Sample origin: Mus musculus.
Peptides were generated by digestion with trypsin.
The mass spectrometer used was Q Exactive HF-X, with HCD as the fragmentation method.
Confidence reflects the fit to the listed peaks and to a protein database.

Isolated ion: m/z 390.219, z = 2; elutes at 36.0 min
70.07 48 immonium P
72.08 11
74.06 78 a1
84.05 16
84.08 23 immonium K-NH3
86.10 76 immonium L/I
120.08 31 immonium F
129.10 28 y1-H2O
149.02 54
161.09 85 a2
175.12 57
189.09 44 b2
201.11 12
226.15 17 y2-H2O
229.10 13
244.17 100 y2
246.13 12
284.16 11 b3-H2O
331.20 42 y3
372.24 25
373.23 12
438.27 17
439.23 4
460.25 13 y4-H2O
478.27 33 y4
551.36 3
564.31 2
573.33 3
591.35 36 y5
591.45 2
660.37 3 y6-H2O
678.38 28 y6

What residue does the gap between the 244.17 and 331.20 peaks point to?
The difference is 87.03, which corresponds to serine (S), residue mass 87.03.

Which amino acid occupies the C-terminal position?
Lysine, written K.

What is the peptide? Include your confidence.
TSLFSPK, probability 99%